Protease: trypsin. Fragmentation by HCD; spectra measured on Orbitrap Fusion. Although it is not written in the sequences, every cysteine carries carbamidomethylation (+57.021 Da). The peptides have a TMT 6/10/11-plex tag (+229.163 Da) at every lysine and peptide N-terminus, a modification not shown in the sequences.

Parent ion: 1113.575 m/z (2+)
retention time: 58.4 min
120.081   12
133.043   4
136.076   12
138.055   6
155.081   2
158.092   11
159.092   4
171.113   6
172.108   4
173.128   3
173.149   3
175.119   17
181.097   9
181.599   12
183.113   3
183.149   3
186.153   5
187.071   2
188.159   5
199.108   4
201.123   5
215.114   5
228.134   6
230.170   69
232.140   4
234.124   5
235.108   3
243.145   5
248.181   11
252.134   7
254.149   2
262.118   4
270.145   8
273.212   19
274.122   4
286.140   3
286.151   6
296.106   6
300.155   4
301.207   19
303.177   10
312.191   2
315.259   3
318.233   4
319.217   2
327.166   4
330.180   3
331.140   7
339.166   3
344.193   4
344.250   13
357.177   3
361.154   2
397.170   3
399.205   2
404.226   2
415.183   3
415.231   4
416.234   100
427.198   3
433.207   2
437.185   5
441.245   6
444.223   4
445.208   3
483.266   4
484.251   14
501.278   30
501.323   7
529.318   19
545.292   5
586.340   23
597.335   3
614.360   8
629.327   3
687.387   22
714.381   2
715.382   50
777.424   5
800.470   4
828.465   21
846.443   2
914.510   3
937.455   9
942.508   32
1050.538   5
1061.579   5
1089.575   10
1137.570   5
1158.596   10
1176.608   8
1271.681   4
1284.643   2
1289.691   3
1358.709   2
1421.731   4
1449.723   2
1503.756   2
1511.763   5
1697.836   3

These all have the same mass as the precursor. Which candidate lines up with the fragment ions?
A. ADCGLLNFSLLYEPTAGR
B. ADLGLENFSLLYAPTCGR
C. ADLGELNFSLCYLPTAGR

Option C. Count the b and y ions that match: 7 for A, 16 for B and 24 for C.

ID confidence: very strong
Identified fragments: 416.234: b2+, 230.170: intact tag, 715.382: b5+, 942.508: b7+, 501.278: y5+, 586.340: b4+, 687.387: a5+, 828.465: b6+, 273.212: a1+, 529.318: b3+, 301.207: b1+, 175.119: y1+, 484.251: y5-NH3+, 136.076: immonium Y, 120.081: immonium F, 158.092: y1-NH3+, 1089.575: b8+, 303.177: y3+, 1158.596: b9-H2O+, 937.455: y8+, 181.097: internal PT-H2O, 1176.608: b9+, 614.360: y6+, 270.145: internal PTA, 252.134: internal PTA-H2O, 501.323: a3+, 228.134: internal LN, 171.113: internal LG, 286.151: y3-NH3+, 1050.538: y9+, 437.185: internal LCY, 1061.579: a8+, 1137.570: y10+, 1511.763: y13+, 777.424: y7+, 215.114: y2-NH3+, 201.123: internal SL, 234.124: internal NF-CO, 800.470: a6+, 1421.731: a11+, 232.140: y2+, 327.166: internal PTAG, 300.155: internal LGE, 133.043: immonium C(cam), 274.122: internal LC, 262.118: internal NF, 1271.681: b10-H2O+, 483.266: y5-H2O+, 199.108: internal PT, 415.183: internal DLGE, 914.510: a7+, 357.177: internal ELN, 286.140: internal DLG, 597.335: y6-NH3+, 235.108: internal FS, 183.113: internal SL-H2O, 1289.691: b10+, 1697.836: y15+, 173.128: internal SL-CO, 339.166: internal ELN-H2O, 1449.723: b11+, 312.191: internal LPT, 187.071: internal GE, 361.154: internal SLC, 404.226: y4+, 1284.643: y11+